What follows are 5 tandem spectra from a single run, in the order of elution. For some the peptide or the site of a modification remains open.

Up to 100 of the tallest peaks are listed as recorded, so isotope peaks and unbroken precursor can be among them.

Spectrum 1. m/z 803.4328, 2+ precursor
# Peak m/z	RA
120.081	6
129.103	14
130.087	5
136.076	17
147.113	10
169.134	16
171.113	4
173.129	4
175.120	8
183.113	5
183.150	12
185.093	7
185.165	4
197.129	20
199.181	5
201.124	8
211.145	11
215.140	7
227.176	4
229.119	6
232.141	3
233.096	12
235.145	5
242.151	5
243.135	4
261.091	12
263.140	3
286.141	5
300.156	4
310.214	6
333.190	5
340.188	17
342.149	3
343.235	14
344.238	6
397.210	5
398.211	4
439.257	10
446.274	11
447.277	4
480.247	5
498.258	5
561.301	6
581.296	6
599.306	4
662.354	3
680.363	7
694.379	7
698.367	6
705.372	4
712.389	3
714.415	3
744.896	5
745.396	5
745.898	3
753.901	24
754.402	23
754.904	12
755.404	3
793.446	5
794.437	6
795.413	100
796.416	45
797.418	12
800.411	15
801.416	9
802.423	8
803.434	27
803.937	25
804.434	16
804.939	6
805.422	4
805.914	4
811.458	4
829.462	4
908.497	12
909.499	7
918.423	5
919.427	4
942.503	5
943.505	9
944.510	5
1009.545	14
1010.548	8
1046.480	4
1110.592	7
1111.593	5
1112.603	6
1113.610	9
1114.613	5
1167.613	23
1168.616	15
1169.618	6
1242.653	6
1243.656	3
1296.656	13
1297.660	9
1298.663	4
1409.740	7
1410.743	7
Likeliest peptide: unknown

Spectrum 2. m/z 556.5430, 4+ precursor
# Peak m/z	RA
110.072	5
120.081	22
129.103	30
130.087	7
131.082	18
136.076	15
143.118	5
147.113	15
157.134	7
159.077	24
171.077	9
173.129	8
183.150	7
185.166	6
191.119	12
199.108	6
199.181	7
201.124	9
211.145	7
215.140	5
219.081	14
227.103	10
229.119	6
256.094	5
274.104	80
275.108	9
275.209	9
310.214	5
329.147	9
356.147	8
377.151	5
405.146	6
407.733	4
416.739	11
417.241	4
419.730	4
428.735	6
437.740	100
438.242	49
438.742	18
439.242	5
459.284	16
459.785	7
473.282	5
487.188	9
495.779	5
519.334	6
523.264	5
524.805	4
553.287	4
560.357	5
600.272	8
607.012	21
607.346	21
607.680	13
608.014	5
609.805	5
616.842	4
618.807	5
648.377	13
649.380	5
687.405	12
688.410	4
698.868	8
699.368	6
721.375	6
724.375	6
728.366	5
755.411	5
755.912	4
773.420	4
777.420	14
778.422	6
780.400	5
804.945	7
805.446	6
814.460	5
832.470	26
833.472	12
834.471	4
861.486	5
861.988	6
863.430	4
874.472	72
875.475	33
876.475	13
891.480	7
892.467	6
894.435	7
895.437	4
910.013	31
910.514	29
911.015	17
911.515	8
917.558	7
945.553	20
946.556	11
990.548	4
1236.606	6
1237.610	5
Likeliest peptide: unidentified

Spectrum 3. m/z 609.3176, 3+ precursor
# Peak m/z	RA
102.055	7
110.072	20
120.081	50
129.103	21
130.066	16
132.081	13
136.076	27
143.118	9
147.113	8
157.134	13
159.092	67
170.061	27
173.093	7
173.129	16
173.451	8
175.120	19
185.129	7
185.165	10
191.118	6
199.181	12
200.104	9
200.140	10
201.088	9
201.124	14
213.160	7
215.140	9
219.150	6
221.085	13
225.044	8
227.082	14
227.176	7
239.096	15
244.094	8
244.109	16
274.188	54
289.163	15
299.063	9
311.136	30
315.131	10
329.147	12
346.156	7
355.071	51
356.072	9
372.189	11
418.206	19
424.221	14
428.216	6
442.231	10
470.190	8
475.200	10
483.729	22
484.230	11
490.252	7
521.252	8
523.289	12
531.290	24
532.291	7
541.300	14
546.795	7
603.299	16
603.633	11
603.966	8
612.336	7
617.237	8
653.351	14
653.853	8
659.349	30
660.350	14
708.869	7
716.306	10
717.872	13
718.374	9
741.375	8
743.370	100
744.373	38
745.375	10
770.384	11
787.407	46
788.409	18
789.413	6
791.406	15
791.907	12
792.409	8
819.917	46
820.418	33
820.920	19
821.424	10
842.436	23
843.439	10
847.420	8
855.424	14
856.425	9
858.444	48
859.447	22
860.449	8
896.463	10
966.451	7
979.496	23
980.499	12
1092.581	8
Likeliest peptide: none found

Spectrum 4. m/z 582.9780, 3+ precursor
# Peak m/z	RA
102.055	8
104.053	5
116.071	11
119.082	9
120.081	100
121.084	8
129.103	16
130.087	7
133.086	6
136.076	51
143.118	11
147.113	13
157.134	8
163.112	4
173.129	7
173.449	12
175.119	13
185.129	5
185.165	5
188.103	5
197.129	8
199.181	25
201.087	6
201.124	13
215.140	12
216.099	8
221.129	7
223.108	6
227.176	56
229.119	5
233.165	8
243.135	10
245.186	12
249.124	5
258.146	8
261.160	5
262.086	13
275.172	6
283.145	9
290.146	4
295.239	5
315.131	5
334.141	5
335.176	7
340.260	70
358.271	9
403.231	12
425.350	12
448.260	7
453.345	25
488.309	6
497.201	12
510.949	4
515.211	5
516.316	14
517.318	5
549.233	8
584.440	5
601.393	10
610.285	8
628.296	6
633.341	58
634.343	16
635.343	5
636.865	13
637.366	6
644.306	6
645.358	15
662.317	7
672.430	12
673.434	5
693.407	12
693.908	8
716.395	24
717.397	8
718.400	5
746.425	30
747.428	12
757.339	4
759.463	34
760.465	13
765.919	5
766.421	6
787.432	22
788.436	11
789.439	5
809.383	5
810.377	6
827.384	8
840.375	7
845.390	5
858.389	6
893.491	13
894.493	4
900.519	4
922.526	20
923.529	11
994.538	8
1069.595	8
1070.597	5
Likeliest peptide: ELDSITDALAAELIDR selected as M+2 (high)
PTMs: none | Theoretical neutral mass: 1743.8891 Da
Assignments: 102.055 is a1, 175.119 is y1, 215.140 is a2, 243.135 is b2, 290.146 is y2, 403.231 is y3, 516.316 is y4, 517.318 is y4 13C, 645.358 is y5, 716.395 is y6, 717.397 is y6 13C, 718.400 is y6 13C2, 787.432 is y7, 788.436 is y7 13C, 789.439 is y7 13C2, 827.384 is b8-H2O, 845.390 is b8, 900.519 is y8

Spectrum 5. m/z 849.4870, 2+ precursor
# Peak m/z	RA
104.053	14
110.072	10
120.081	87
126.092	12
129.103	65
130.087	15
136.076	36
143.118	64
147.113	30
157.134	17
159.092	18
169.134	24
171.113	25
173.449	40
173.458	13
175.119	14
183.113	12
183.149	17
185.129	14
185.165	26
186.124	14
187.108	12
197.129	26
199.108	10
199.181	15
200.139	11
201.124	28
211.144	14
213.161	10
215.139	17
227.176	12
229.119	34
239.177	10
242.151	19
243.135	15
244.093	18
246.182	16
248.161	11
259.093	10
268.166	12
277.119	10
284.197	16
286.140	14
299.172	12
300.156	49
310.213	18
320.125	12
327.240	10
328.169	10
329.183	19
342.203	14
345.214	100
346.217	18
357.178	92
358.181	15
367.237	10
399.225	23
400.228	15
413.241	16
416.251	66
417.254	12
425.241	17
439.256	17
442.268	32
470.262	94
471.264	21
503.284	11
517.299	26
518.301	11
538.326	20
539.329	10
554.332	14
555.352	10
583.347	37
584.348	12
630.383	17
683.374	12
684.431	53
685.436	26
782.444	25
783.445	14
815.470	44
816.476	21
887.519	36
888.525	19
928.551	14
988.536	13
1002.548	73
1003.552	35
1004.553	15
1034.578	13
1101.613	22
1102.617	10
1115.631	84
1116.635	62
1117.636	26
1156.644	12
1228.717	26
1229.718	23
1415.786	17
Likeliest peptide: no reliable match

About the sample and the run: Recorded for this sample: organism: mouse cecal microbiota; treatment: 100% U-13C glucose labelling; medium: deoxygenated M9 medium with 0.3 g/L sodium thioglycolate; setting: anaerobic incubation. Cleaved with trypsin. Tandem mass spectra were obtained on Orbitrap Fusion Lumos by means of HCD fragmentation.